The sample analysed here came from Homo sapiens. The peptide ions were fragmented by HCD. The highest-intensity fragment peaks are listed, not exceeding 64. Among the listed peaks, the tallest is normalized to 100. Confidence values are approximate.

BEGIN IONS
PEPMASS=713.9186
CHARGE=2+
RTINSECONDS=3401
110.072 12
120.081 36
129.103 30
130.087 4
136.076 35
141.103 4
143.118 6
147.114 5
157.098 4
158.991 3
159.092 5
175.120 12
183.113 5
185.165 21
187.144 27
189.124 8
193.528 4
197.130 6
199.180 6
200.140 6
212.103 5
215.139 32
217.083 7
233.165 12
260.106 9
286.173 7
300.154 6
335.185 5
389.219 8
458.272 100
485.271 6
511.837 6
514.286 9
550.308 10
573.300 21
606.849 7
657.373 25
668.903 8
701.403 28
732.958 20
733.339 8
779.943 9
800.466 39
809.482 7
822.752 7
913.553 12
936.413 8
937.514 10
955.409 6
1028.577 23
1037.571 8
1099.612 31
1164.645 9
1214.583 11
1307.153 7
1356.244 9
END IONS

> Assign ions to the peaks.
y(1) at 175.120, y(4) at 458.272, y(5) at 573.300, y(6) at 701.403, y(7) at 800.466, y(8) at 913.553, y(9) at 1028.577, y(10) at 1099.612, y(10)++ at 550.308, y(11)++ at 606.849, y(12)++ at 657.373, b(2) at 215.139, b(5) at 514.286, b(2)-H2O at 197.130, a(2) at 187.144, int LAD at 300.154

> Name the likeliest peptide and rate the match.
#1 ITLADIVKDPVSR | 99%

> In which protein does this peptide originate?
Casein kinase II subunit alpha (CSNK2A1, P68400), residues 95 to 107 (shared; other genes: 1).